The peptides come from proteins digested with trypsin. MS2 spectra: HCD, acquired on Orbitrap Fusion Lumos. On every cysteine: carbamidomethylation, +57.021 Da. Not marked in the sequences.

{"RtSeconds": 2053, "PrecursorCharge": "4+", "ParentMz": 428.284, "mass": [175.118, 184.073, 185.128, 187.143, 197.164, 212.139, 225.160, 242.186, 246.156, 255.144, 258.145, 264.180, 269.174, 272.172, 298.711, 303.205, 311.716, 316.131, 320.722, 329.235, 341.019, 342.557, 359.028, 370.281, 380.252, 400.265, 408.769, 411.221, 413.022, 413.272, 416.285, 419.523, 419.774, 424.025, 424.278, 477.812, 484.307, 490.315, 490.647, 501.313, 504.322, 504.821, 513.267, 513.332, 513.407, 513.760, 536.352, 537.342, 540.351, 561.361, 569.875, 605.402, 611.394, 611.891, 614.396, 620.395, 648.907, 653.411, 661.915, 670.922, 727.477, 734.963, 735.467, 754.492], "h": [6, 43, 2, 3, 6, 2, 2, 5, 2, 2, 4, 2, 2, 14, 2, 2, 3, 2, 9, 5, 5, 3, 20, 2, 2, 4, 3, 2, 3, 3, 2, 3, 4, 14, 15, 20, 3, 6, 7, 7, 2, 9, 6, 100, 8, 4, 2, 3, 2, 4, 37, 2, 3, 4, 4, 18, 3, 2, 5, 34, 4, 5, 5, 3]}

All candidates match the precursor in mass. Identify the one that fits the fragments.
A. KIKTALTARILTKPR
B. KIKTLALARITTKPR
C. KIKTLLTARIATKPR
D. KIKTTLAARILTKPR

Final answer: D, KIKTTLAARILTKPR.

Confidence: 99%
Fragment annotation:
175.118 y(1)
185.128 internal LA
225.160 b(2)-17
242.186 b(2)
255.144 y(2)-17
272.172 y(2)
342.557 y(9)^3
370.281 b(3)
380.252 y(10)^3
400.265 y(3)
424.025 parent-17^4
424.278 parent-17^4 M+1
477.812 y(8)^2
490.315 y(13)^3
490.647 y(13)^3 M+1
501.313 y(4)
504.322 y(9)-18^2
504.821 y(9)-17^2
513.332 y(9)^2
540.351 b(10)-17^2
561.361 y(10)-17^2
569.875 y(10)^2
605.402 b(11)^2
611.394 y(11)-18^2
611.891 y(11)-17^2
614.396 y(5)
620.395 y(11)^2
661.915 y(12)-18^2
670.922 y(12)^2
727.477 y(6)
734.963 y(13)^2
735.467 y(13)^2 M+1